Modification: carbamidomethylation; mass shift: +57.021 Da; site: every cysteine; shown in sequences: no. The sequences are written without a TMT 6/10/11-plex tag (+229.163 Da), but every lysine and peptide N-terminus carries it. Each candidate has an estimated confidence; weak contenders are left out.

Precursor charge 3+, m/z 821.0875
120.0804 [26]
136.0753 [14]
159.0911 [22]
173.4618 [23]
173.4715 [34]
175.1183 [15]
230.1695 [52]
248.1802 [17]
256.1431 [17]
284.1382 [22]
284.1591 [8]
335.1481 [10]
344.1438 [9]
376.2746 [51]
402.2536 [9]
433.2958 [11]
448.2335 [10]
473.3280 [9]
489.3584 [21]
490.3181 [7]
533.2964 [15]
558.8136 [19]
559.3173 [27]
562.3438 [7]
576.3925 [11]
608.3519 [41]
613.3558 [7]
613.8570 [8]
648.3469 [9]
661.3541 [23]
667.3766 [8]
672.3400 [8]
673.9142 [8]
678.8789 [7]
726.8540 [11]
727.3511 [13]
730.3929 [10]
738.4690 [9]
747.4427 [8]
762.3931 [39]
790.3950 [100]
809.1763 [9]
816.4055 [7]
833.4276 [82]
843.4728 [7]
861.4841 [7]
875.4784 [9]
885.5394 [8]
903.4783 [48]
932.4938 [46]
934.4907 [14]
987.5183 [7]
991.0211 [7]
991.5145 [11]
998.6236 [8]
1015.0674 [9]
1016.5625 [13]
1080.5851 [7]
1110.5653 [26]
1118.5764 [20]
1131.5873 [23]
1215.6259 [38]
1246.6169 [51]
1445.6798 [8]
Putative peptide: ATMQEILDDPWVANTVICR
Reliability: 0.99
PTMs: only the fixed ones
Theoretical neutral mass: 2460.2344 Da
Precursor mass error: +2.5 ppm
Bonds covered: 16 of 18
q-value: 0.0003
Source protein: non-specific serine/threonine protein kinase (CTHT_0031400, G0S4L2)
Position in protein: 717-735
Organism: Chaetomium thermophilum
Observed mass: 2460.241 Da
Order taken from the database: A1-T2, T15-V16
Fragment annotation:
790.40	b5
833.43	y7
230.17	tag ion
1246.62	b9
903.48	b6
932.49	y8
762.39	y6
1215.63	y10
1131.59	b8
661.35	b4
159.09	imm W
284.14	int. PW
1118.58	y9
256.14	int. PW-CO
533.30	b3
175.12	y1
1016.56	b7
335.15	y2
448.23	y3
875.48	a6
344.14	int. LDD
648.35	y5
402.25	b2
1445.68	y12
816.41	y7-NH3

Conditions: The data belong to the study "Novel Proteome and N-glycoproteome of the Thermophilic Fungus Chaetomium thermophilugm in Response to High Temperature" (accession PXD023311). Origin (species): Thermochaetoides thermophila. Recorded for this sample: strain: CGMCC 3.17990; material: mycelium; medium: CCM medium; time: 3 days growth; temperature: 30, 50 and 55 °C mixed in one TMT set; fraction: 4. Enzyme used for proteolysis: trypsin. Data were collected with HCD fragmentation on Q Exactive Plus.